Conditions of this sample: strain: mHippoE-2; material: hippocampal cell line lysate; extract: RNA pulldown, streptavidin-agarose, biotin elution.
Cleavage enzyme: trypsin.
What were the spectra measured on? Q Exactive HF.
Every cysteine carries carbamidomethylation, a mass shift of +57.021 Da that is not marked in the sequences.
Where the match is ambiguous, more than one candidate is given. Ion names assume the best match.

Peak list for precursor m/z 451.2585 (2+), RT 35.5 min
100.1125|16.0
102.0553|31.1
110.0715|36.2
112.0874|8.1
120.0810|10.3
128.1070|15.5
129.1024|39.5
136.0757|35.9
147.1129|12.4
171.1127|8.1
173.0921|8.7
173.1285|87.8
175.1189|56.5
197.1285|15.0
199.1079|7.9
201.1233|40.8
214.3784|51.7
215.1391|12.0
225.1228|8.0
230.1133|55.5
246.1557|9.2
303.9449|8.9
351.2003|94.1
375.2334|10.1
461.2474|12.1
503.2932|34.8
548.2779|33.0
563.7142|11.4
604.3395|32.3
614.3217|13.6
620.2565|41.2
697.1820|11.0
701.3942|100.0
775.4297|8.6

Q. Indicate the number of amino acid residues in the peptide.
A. Residue count: 8.

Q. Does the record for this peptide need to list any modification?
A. No reportable modification.

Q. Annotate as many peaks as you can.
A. 112.0874 is Imm-R-NH3, 171.1127 is internal-TP-CO, 173.1285 is a2, 175.1189 is y1, 199.1079 is internal-TP, 201.1233 is b2, 230.1133 is internal-TQ, 351.2003 is y6^2+, 375.2334 is y3, 503.2932 is y4, 604.3395 is y5, 701.3942 is y6

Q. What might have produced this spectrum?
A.
* VTPTQSLR (99%)

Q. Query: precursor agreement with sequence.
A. The error is -0.5 ppm, given a calculated m/z of 451.2587.

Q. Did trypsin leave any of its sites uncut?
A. There are none.

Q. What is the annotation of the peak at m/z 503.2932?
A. The annotation at m/z 503.2932 is y4, which stands for the last 4 residues (QSLR), charge 1+.

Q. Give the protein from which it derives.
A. DNA replication licensing factor MCM4 (Mcm4, P49717), residues 18 to 25 (other genes whose proteins hold it: 1).